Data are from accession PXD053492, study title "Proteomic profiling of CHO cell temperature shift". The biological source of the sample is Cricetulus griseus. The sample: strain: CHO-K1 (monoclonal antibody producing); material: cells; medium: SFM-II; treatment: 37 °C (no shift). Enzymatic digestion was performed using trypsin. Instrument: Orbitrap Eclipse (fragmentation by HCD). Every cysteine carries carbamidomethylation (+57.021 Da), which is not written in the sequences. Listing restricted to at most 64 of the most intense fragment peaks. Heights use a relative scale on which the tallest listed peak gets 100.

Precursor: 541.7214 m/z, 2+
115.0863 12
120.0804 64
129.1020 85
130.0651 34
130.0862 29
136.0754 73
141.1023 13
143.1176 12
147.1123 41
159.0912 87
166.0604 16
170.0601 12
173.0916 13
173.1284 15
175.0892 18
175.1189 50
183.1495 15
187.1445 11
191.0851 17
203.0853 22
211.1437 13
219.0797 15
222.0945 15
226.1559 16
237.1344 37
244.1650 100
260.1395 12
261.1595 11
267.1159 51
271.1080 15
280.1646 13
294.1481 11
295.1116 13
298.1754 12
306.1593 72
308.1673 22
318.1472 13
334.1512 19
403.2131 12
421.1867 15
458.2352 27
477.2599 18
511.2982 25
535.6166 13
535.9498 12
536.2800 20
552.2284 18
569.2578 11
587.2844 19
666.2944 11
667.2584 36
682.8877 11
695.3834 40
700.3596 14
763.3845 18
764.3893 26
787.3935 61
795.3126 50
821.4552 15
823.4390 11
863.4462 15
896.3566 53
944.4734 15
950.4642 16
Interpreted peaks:
175.1189 y1 +R
306.1593 y2 +M
421.1867 y3 +D
552.2284 y4 +M
667.2584 y5 +D
795.3126 y6 +Q
896.3566 y7 +T
260.1395 a2
159.0912 imm. W
Peptide call: WTQDMDMR, very high, 99%
Theoretical neutral mass: 1081.4321 Da
Precursor error: -3.6 ppm
Explained intensity: 23%
Bond coverage: 7 of 7
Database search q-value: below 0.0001
Observed mass: 1081.428 Da
Likely co-fragmented peptide: MYSIEPADR/2 at m/z 541.25, with b2 295.1116, y4 458.2352, y6 700.3596, y7 787.3935, y8 950.4642